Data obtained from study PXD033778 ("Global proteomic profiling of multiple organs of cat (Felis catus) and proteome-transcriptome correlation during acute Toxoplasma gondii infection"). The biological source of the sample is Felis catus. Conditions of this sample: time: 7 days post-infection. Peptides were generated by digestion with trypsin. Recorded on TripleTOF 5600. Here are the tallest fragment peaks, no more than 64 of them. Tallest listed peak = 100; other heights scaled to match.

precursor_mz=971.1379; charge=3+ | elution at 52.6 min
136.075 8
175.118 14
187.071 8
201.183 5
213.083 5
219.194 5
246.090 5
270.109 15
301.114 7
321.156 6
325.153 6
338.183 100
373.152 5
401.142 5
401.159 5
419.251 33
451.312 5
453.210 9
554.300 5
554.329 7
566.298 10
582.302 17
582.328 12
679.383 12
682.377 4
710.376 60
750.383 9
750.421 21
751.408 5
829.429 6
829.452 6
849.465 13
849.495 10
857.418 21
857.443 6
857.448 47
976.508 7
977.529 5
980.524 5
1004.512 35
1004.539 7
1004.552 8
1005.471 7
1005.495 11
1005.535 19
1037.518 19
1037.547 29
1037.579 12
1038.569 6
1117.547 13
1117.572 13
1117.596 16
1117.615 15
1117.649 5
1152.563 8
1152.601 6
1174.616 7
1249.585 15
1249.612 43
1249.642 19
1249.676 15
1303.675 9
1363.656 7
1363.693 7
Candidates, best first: {"[iTRAQ8plex]-NYQFFIGENMNPDGMVALLDYR": "confident"}
Modified residues: an iTRAQ 8-plex tag on the N-terminus | Precursor error: -2.4 ppm | Share of listed intensity explained: 62% | Cleavages seen: 20 of 21 | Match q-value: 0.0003 | Precursor neutral mass: 2910.392 Da
Fragment ions: immonium Y at 136.08, y1 at 175.12, int(GE) at 187.07, int(NM) at 246.09, int(PDG) at 270.11, int(GEN) at 301.11, y2-NH3 at 321.16, y2 at 338.18, b1 at 419.25, y3 at 453.21, a2 at 554.33, y4 at 566.30, b2 at 582.33, y5 at 679.38, a3 at 682.38, b3 at 710.38, y6 at 750.42, a4 at 829.45, y7 at 849.50, b4 at 857.45, y8 at 980.52, b5 at 1004.51, y9 at 1037.55, b6 at 1117.60, y10 at 1152.56, b7 at 1174.62, y11 at 1249.61, b8 at 1303.68, y12 at 1363.66